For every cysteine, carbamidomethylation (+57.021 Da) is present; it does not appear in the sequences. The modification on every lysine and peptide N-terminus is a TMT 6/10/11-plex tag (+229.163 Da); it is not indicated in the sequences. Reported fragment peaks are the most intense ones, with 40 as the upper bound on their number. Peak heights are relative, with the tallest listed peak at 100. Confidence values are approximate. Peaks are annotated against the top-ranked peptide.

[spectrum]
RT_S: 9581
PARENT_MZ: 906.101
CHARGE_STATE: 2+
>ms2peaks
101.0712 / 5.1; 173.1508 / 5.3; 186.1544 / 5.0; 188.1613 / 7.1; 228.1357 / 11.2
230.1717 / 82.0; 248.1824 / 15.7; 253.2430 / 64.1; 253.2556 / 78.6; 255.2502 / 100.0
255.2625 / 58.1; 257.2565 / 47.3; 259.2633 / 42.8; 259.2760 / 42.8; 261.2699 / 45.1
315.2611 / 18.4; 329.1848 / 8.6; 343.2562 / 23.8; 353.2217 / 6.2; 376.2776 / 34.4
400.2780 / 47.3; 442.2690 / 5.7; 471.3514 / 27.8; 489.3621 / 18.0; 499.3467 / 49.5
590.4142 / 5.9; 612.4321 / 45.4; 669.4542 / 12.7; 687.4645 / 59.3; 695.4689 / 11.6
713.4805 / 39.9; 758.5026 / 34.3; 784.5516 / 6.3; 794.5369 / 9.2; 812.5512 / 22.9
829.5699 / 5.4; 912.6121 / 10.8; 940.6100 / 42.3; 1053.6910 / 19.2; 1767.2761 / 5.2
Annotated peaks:
- imm Q, 101.0712
- int(VQ), 228.1357
- whole tag, 230.1717
- a(1)+, 315.2611
- int(TVQ), 329.1848
- b(1)+, 343.2562
- y(1)+, 376.2776
- b(2)+, 400.2780
- int(LTVQ), 442.2690
- a(3)+, 471.3514
- y(2)+, 489.3621
- b(3)+, 499.3467
- y(3)+, 590.4142
- b(4)+, 612.4321
- y(4)-H2O+, 669.4542
- y(4)+, 687.4645
- b(5)-H2O+, 695.4689
- b(5)+, 713.4805
- y(5)+, 758.5026
- a(6)+, 784.5516
- b(6)-H2O+, 794.5369
- b(6)+, 812.5512
- a(7)+, 912.6121
- b(7)+, 940.6100
- b(8)+, 1053.6910
Match: LGVLTVQIAPTIK
Assignment confidence: firm, 99%
Modifications: only the fixed ones
Elemental formula: C79[13C]8H153N17[15N]2O21
Monoisotopic mass: 1810.1698 Da
Bonds covered: 12 of 12
Protein: Ig-like domain-containing protein (MGAL_10B033391, A0A8B6F4R8)
Location: 133-145
Observed mass: 1810.187 Da
Residues whose order the peaks leave open: none

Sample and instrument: Material from Mytilus galloprovincialis was analysed. Conditions of this sample: material: oocytes; multiplexed conditions: seawater control, DMSO 1.5 M, ethylene glycol 1.5 M, each cryoprotectant with flash freezing or monitored slow freezing; fraction: 8. Digested with trypsin. Instrument for these spectra: LTQ Orbitrap Elite.